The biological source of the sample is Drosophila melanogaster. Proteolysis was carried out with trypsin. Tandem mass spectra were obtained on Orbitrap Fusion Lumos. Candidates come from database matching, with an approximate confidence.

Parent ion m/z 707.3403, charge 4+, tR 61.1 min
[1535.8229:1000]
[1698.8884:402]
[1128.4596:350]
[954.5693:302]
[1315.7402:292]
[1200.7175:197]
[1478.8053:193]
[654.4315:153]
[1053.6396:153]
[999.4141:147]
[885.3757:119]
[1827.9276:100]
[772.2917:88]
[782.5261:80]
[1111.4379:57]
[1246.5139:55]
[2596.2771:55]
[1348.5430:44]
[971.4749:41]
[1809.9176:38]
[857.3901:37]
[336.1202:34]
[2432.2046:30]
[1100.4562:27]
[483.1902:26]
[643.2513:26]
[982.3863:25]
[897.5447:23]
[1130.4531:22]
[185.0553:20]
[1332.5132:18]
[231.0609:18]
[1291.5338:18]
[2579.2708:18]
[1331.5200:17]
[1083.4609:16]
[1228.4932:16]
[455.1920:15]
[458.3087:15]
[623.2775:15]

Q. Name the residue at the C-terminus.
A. R = arginine.

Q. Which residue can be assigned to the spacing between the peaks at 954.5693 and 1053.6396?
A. The step is 99.0703; valine (V) has residue mass 99.0684 and matches it.

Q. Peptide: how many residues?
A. 24 residues.

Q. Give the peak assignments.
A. 231.0609 b2 | 336.1202 int(GYD) | 458.3087 y4 | 483.1902 int(GYDF) | 643.2513 b5 | 654.4315 y6 | 772.2917 b6 | 782.5261 y7 | 885.3757 b7 | 897.5447 y8 | 954.5693 y9 | 982.3863 b8-NH3 | 999.4141 b8 | 1053.6396 y10 | 1111.4379 b9-NH3 | 1128.4596 b9 | 1200.7175 y11 | 1291.5338 b10 | 1315.7402 y12 | 1331.5200 b11-NH3 | 1332.5132 b11-NH3 13C | 1348.5430 b11 | 1478.8053 y13 | 1535.8229 y14 | 1698.8884 y15 | 1809.9176 y16-H2O | 1827.9276 y16 | 2432.2046 y21-NH3 | 2579.2708 y22-NH3 | 2596.2771 y22

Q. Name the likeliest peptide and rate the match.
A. DDFQHELNEYGYDFVGDKPVVLAR - 99%

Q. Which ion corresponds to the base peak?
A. You are looking at y14 at m/z 1535.8229, which corresponds to the last 14 residues (GYDFVGDKPVVLAR), charge 1+.

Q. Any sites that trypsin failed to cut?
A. Count: 0.